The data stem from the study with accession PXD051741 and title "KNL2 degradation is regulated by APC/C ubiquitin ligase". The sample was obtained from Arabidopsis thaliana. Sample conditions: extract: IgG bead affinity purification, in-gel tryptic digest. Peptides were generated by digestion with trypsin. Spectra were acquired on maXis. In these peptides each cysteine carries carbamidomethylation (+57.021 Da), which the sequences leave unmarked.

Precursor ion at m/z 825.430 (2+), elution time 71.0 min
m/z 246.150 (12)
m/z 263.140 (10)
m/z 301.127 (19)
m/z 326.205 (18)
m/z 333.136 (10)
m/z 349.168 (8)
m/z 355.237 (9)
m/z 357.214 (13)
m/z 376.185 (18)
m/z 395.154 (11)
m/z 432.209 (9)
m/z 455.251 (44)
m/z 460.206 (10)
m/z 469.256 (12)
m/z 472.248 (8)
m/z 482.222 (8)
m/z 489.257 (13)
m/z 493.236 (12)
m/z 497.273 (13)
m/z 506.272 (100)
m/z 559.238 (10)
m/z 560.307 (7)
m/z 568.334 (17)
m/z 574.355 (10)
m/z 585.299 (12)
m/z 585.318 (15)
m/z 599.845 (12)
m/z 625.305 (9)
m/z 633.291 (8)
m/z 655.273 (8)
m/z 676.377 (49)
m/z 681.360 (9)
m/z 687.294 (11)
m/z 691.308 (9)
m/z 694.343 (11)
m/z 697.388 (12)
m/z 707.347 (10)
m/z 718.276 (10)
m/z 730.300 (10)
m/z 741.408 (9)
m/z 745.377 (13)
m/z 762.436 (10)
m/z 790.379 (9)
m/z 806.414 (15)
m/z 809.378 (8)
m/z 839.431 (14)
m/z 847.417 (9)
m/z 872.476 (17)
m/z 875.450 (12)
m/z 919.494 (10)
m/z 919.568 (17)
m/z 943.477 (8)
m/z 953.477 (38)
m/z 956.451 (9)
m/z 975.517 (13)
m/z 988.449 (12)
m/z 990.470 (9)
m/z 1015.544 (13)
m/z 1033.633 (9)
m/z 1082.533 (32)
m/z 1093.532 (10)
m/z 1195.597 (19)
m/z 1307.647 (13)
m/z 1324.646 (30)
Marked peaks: 506.272 (y4), 676.377 (y6), 839.431 (y7), 953.477 (y8), 1082.533 (y9), 1195.597 (y10), 1324.646 (y11), 326.205 (b3), 455.251 (b4), 568.334 (b5), 697.388 (b6), 1307.647 (y11-NH3)
Top hit: (+42.01)-AVIELENYGLPFSR - 0.90
Modified residues: acetylation on the N-terminus | Chemical formula: C76H116N18O23 | Theoretical neutral mass: 1648.8461 Da | Share of listed intensity explained: 40% | Backbone bonds with an ion: 7 of 13 | Precursor neutral mass: 1648.845 Da